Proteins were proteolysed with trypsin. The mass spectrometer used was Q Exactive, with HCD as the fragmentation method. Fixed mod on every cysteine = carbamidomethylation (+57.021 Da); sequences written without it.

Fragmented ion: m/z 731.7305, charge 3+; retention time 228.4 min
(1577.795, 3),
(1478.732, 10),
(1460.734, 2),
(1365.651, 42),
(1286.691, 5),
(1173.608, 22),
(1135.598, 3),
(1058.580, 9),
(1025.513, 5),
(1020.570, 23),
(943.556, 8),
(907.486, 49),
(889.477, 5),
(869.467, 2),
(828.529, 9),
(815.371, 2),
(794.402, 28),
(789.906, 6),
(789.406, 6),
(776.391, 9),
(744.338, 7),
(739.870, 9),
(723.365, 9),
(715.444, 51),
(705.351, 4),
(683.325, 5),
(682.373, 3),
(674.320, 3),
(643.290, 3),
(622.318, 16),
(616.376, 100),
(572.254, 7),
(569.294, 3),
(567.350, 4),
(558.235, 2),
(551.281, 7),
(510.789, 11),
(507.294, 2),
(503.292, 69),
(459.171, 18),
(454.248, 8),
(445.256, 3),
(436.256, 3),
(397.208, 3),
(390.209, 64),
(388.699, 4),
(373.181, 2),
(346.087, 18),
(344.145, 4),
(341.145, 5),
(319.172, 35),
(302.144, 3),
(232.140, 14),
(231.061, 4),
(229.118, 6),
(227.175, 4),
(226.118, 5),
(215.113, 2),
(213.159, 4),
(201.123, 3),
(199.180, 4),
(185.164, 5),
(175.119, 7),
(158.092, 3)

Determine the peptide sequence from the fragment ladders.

The uncharged mass of the precursor at m/z 731.7305 (3+) is 2192.170 Da.

y series, read from the C-terminus, starting from water plus a proton (19.018):
y1 175.119: +156.101 = R
y2 232.140: +57.021 = G
y3 319.172: +87.032 = S
y4 390.209: +71.037 = A
y5 503.292: +113.083 = L/I
y6 616.376: +113.084 = L/I
y7 715.444: +99.068 = V
y8 828.529: +113.085 = L/I
y9 943.556: +115.027 = D
y10 1058.580: +115.024 = D
y11 1173.608: +115.028 = D
y12 1286.691: +113.083 = L/I
From the last y ion to the whole peptide (MH+): 906.49 = an unresolved gap

Here is the b series, read from the N-terminus and starting from a proton (1.007):
b 341.145: +340.138 = an unresolved gap
b 551.281: +210.136 = a gap, perhaps L/I + P
b 622.318: +71.037 = A
b 723.365: +101.047 = T
b 794.402: +71.037 = A
b 907.486: +113.084 = L/I
b 1020.570: +113.084 = L/I
b 1135.598: +115.028 = D
b 1365.651: +230.053 = a mass that would fit D + D
b 1478.732: +113.081 = L/I
b 1577.795: +99.063 = V

What the steps support is [340.138][210.136]ATALLDDDLVLLASGR; they leave the rest open. L is written for L/I.

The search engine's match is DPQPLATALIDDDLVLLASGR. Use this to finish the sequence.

340.138 = DPQ (calculated 340.138)
210.136 = PL (calculated 210.137)
Whole peptide: calculated 2192.169 Da, measured 2192.170.

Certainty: secure, 98%
Identified fragments: 158.092 [y1-NH3] | 175.119 [y1] | 185.164 [LV-CO internal] | 199.180 [LI-CO internal] | 201.123 [ID-CO internal] | 213.159 [LV internal] | 215.113 [y2-NH3] | 226.118 [PQ internal] | 227.175 [LI internal] | 229.118 [ID internal] | 231.061 [DD internal] | 232.140 [y2] | 302.144 [y3-NH3] | 319.172 [y3] | 341.145 [b3] | 344.145 [IDD internal] | 346.087 [DDD internal] | 373.181 [y4-NH3] | 390.209 [y4] | 436.256 [PQPL internal] | 459.171 [IDDD internal] | 503.292 [y5] | 507.294 [PQPLA internal] | 551.281 [b5] | 567.350 [PLATAL internal] | 616.376 [y6] | 622.318 [b6] | 705.351 [b7-H2O] | 715.444 [y7] | 723.365 [b7] | 776.391 [b8-H2O] | 794.402 [b8] | 828.529 [y8] | 889.477 [b9-H2O] | 907.486 [b9] | 943.556 [y9] | 1020.570 [b10] | 1058.580 [y10] | 1135.598 [b11] | 1173.608 [y11] | 1286.691 [y12] | 1365.651 [b13] | 1460.734 [b14-H2O] | 1478.732 [b14] | 1577.795 [b15]